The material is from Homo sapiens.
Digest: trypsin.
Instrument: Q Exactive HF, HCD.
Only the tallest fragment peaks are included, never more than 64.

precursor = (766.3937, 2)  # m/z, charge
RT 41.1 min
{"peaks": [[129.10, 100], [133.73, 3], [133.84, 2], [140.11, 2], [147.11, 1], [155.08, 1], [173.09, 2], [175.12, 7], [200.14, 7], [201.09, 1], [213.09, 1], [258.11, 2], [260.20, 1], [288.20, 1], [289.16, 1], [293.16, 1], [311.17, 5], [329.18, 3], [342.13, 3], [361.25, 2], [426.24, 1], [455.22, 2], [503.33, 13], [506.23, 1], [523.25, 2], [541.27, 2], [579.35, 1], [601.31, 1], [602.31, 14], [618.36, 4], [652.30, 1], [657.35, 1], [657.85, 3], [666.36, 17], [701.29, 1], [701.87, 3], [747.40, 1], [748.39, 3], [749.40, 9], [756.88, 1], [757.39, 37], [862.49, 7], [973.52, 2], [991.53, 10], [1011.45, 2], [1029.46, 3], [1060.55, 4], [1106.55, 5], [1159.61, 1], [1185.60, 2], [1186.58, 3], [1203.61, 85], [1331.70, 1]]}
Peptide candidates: {"EAKPDELMDSKLR": "almost certain"}
PTMs: none; Formula: C64H110N18O23S; Precursor mass error: +1.1 ppm; Backbone bonds with an ion: 11 of 12; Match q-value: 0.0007; Species: Homo sapiens
Peak annotations: y10 at 1203.61, prec-H2O 2+ at 757.39, y11 2+ at 666.36, y10 2+ at 602.31, y4 at 503.33, y8 at 991.53, y6 at 749.40, internal-AK at 200.14, y7 at 862.49, y1 at 175.12, b3-H2O at 311.17, y9 at 1106.55, y5 at 618.36, y12 2+ at 701.87, b3 at 329.18, y10-NH3 at 1186.58, internal-PDE at 342.13, y11-NH3 2+ at 657.85, b9 at 1029.46, a2 at 173.09, internal-PDEL at 455.22, y10-H2O at 1185.60, y8-H2O at 973.52, b5-H2O at 523.25, b5 at 541.27, b9-H2O at 1011.45, b2 at 201.09, y2 at 288.20, y11-H2O 2+ at 657.35, internal-PD at 213.09, y11 at 1331.70, b9-H2O 2+ at 506.23, internal-PDELMD at 701.29, b4 at 426.24, b6-H2O at 652.30